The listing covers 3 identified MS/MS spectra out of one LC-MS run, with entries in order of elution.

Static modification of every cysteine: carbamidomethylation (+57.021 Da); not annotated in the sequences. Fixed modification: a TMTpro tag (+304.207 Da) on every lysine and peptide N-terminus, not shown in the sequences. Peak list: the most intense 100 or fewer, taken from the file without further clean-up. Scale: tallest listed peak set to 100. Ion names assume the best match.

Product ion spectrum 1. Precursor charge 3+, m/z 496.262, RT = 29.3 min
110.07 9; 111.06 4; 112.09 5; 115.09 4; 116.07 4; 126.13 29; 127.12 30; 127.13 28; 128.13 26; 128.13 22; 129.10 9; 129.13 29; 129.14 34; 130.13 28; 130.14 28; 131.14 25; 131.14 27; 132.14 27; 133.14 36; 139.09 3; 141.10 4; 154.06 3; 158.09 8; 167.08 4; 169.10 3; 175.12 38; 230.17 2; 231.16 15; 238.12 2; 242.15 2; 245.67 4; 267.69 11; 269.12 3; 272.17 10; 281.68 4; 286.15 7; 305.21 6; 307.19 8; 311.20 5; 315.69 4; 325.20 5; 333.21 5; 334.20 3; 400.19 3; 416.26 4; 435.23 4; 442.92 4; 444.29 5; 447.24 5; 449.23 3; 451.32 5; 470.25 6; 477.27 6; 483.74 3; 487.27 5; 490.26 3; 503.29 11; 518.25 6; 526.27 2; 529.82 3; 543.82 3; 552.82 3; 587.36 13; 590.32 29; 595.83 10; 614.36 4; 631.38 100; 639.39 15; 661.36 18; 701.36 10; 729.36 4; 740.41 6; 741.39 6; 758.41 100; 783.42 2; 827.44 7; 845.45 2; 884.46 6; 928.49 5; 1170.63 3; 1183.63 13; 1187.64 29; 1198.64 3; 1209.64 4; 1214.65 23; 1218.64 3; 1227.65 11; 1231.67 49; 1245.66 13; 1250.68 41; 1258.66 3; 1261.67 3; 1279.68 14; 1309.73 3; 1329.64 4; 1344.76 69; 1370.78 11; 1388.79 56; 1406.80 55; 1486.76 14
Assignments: 631.38: b3-H3PO4, 758.41: y7, 175.12: y1, 133.14: reporter ion, 129.14: reporter ion, 127.12: reporter ion, 126.13: reporter ion, 590.32: y5, 129.13: reporter ion, 127.13: reporter ion, 130.14: reporter ion, 130.13: reporter ion, 132.14: reporter ion, 131.14: reporter ion, 128.13: reporter ion, 131.14: reporter ion, 128.13: reporter ion, 661.36: y6, 231.16: b1 2+, 1486.76: prec, 503.29: y4, 701.36: a3, 158.09: y1-NH3, 827.44: y8-H3PO4, 286.15: y2-NH3, 740.41: y7-H2O, 741.39: y7-NH3, 305.21: cleaved tag, 487.27: b7-H3PO4 2+, 112.09: immonium R-NH3, 928.49: y9-H3PO4, 281.68: b2 2+, 729.36: b3, 416.26: y3, 449.23: b5 2+, 483.74: b6-H2O 2+, 490.26: prec-H2O 3+, 543.82: b8-H3PO4 2+
Interpretation: RTS[Phospho]PASSLQR
Confidence in the match: high
Also possible: -
Protein match: SH3 and PX domains 2A (Sh3pxd2a, A0ABK0LP68)
Protein's organism: Rattus norvegicus

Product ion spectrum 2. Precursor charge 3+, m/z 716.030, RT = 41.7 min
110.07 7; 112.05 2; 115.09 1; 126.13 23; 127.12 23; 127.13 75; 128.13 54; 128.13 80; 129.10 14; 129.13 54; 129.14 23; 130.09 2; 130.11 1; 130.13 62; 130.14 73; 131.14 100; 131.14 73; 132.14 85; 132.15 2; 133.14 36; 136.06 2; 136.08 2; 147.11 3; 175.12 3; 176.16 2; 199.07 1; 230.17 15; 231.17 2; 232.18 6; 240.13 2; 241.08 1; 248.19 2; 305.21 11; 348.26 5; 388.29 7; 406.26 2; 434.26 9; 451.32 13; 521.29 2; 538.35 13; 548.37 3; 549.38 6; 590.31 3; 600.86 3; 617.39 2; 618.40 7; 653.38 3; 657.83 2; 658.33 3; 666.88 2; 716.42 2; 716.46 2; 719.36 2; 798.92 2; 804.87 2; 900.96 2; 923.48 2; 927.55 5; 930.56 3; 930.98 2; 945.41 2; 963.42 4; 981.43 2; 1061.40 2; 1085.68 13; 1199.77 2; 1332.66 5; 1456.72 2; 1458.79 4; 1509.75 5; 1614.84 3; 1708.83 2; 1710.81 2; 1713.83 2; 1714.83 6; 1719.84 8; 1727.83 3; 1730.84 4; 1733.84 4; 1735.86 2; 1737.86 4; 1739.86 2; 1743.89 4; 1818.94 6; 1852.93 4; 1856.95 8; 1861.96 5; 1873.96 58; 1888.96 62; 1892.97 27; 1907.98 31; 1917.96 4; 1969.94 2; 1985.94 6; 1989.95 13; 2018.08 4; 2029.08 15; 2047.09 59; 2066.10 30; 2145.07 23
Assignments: 131.14: reporter ion, 132.14: reporter ion, 128.13: reporter ion, 127.13: reporter ion, 130.14: reporter ion, 131.14: reporter ion, 130.13: reporter ion, 129.13: reporter ion, 128.13: reporter ion, 133.14: reporter ion, 126.13: reporter ion, 127.12: reporter ion, 129.14: reporter ion, 1085.68: y4, 451.32: y1, 538.35: y2, 305.21: cleaved tag, 434.26: b1, 963.42: b6-H3PO4, 1458.79: y7, 590.31: b3-H3PO4, 600.86: y5 2+, 653.38: y3, 1614.84: y9-H3PO4, 132.15: reporter ion, 406.26: a1, 719.36: b4-H3PO4, 1061.40: b6, 521.29: b2, 804.87: b8 2+
Interpretation: ESS[Phospho]EEDKDSK
Confidence in the match: high
Also possible: -
Protein match: Rab-like protein 6 (Rabl6, A6JT87)
Protein's organism: Rattus norvegicus

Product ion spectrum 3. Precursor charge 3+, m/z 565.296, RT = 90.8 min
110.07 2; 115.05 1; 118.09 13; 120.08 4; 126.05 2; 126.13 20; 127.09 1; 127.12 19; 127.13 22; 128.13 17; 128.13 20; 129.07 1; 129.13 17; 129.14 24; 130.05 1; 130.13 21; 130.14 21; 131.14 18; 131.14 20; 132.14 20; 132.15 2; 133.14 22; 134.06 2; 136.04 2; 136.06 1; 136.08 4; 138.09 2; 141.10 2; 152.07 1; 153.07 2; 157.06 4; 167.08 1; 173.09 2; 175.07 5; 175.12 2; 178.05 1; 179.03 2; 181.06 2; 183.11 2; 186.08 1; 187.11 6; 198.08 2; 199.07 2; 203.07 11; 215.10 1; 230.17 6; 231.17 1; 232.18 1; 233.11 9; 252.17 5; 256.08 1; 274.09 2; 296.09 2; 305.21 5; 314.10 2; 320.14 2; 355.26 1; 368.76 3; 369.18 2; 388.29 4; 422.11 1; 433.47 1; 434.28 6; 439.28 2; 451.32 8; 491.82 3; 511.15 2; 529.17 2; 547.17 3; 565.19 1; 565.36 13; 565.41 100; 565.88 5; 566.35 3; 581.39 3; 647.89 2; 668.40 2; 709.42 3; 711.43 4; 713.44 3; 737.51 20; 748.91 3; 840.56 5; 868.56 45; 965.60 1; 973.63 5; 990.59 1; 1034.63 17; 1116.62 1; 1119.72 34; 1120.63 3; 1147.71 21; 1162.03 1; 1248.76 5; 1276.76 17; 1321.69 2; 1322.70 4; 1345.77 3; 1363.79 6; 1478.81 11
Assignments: 868.56: b2, 129.14: reporter ion, 133.14: reporter ion, 127.13: reporter ion, 130.14: reporter ion, 130.13: reporter ion, 1147.71: b5-H3PO4, 126.13: reporter ion, 737.51: b1, 131.14: reporter ion, 132.14: reporter ion, 128.13: reporter ion, 127.12: reporter ion, 131.14: reporter ion, 1276.76: b6-H3PO4, 1034.63: b4-H3PO4, 128.13: reporter ion, 129.13: reporter ion, 118.09: y1, 1478.81: b8-H3PO4, 203.07: internal SD, 233.11: y2, 1363.79: b7-H3PO4, 305.21: cleaved tag, 175.07: internal SD-CO, 840.56: a2, 132.15: reporter ion, 320.14: y3, 215.10: y2-H2O
Interpretation: KMPS[Phospho]IESDV
Confidence in the match: high
Also possible: KMPSIES[Phospho]DV (very low)
The site of the modification is ambiguous.
Protein match: Glutamate receptor ionotropic, NMDA 2A (Grin2a, Q00959)
Protein's organism: Rattus norvegicus

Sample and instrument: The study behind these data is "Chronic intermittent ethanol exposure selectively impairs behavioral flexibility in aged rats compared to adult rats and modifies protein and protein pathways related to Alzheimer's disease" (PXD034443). The sample analysed here came from Rattus norvegicus. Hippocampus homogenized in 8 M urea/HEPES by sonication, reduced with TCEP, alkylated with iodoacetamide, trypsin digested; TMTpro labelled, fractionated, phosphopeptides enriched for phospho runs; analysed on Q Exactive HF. Sample details: material: hippocampus; time: young adult (8 weeks old at start); extract: phosphopeptide enrichment; tmt mix: ethanol gavage and water gavage rats; fraction: 3. Peptides were produced with trypsin as the protease. The peptides were measured on Q Exactive HF.